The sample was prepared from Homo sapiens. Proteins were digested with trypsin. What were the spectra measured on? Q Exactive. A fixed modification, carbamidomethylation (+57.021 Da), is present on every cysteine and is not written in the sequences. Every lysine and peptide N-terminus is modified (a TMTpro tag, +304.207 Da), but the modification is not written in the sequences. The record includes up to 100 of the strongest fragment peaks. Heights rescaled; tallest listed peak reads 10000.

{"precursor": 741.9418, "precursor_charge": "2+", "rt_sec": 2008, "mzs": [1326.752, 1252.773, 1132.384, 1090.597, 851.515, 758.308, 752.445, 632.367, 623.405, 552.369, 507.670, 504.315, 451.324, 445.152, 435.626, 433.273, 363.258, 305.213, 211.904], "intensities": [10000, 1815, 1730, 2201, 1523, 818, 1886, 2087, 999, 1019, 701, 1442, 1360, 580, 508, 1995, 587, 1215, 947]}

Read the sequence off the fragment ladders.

A precursor at m/z 741.9418 with charge 2+ means a neutral mass of 1481.869 Da.

y series (read from the C-terminus; start 19.018, water plus a proton):
y1 451.324: +432.306 = K(+304.21)
y2 552.369: +101.045 = T
y3 623.405: +71.036 = A
y4 752.445: +129.040 = E
y5 851.515: +99.070 = V
Delta mass, final y ion to intact peptide (MH+): 631.36 = residues not identified by this step

Beginning at a proton (1.007), read the b ions from the N-terminus:
b1 433.273: +432.266 = Q with the terminal +304.21
b2 504.315: +71.042 = A
b3 632.367: +128.052 = Q

Peptide: QAQVEATK | calculated mass: 1481.870 Da.

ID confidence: 0.99
What each peak is: 632.37 -> b3; 433.27 -> b1; 752.45 -> y4; 851.52 -> y5; 504.32 -> b2; 451.32 -> y1; 305.21 -> whole tag; 552.37 -> y2; 623.41 -> y3